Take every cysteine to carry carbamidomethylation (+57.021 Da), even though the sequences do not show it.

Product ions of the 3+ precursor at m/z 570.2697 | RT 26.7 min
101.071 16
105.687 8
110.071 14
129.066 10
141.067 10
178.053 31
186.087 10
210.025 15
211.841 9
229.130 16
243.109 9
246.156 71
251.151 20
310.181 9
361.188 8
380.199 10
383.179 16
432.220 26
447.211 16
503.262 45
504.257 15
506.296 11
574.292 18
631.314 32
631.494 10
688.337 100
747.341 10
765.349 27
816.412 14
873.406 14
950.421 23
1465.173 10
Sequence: IHEAQEGAGGAGGAAADAR
Match probability: 0.99
Mods: none
Elemental formula: C68H109N25O27
Precursor error: -3.0 ppm
Explained intensity: 80%
Backbone bonds with an ion: 13 of 18
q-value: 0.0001
Observed mass: 1707.787 Da
Stretches of unproven order: I1-H2, A4-G7, A18-R19
Assignments:
101.071 immonium Q
110.071 immonium H
129.066 GA internal
186.087 GAG internal
229.130 y2-NH3
243.109 GAGG internal
246.156 y2
251.151 b2
361.188 y3
380.199 b3
383.179 b7++
432.220 y4
447.211 b9++
503.262 y5
574.292 y6
631.314 y7
688.337 y8
747.341 b7-H2O
765.349 b7
816.412 y10
873.406 y11
950.421 b10

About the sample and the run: Protease: trypsin. MS/MS on Q Exactive, fragmentation by HCD.